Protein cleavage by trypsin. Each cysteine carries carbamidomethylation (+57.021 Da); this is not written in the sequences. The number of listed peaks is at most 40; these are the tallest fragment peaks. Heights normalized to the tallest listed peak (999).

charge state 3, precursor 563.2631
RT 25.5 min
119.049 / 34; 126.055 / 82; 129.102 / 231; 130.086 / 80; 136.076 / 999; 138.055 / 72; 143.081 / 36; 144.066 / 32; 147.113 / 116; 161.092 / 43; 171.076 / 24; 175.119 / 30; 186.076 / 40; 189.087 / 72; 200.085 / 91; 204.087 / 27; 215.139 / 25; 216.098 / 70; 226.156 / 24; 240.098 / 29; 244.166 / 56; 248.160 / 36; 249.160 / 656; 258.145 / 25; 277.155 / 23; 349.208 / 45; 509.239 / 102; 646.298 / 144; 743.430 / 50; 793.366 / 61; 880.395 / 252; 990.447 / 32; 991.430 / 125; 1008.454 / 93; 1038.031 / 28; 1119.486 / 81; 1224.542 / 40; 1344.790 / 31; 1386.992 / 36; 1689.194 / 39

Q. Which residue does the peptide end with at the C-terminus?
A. Lysine, K.

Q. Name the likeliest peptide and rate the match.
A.
1. YITSSQQSFHCTTK [0.99]

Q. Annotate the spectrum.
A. y1-H2O at 129.102, y1-NH3 at 130.086, Imm-Y at 136.076, y1 at 147.113, int(TS-CO) at 161.092, int(TS-H2O) at 171.076, int(TS) at 189.087, int(IT) at 215.139, int(SQ) at 216.098, y2 at 248.160, a2 at 249.160, b2 at 277.155, y3 at 349.208, y4 at 509.239, y5 at 646.298, y6 at 793.366, y7 at 880.395, y8-H2O at 990.447, y8-NH3 at 991.430, y8 at 1008.454, y9-NH3 at 1119.486